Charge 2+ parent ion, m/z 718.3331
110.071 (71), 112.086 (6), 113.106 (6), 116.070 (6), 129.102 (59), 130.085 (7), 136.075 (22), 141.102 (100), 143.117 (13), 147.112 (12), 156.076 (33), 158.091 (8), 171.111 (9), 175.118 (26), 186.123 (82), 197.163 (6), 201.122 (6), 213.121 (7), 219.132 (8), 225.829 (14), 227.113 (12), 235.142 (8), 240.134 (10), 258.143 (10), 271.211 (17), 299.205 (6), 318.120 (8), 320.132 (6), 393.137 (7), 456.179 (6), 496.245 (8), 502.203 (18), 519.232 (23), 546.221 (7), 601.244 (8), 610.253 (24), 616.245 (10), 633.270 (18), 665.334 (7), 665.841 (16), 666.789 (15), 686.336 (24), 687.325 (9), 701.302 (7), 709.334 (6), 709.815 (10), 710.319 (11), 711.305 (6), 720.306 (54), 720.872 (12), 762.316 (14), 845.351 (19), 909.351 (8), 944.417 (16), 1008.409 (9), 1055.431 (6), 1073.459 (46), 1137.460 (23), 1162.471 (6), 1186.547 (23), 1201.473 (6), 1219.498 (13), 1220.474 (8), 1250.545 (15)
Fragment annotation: [(175.118, "y1 +R"), (519.232, "y4 +PSC[+57.0215]"), (633.270, "y5 +N"), (762.316, "y6 +E"), (909.351, "y7 +M[+15.9949]"), (1137.460, "y9 +EV"), (1250.545, "y10 +I"), (186.123, "b1 +[+57.0215]-K"), (299.205, "b2 +I"), (158.091, "y1-NH3"), (318.120, "y2-NH3"), (502.203, "y4-NH3"), (616.245, "y5-NH3"), (845.351, "y7-CH4SO"), (944.417, "y8-CH4SO"), (1073.459, "y9-CH4SO"), (1186.547, "y10-CH4SO"), (271.211, "a2"), (686.336, "precursor-CH4SO++"), (709.334, "precursor-H2O++"), (709.815, "precursor-NH3++"), (112.086, "immonium R-NH3"), (710.319, "precursor-NH3++ isotope")]
Sequence: [+57.0215]-KIEVM[+15.9949]ENPSC[+57.0215]R
Certainty: possible, 50%
Close rivals: K[+57.0215]IEVM[+15.9949]ENPSC[+57.0215]R - possible, 40%
Localization is not certain.
Taxon: Homo sapiens

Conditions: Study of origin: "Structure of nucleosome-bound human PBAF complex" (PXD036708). Sample origin: Homo sapiens. The sample: strain: Expi293F; material: purified recombinant PBAF complex bound to acetylated nucleosome; treatment: DSS cross-linking with ADP-BeF3. Enzyme used for proteolysis: trypsin. How were the spectra acquired? On Q Exactive, using HCD.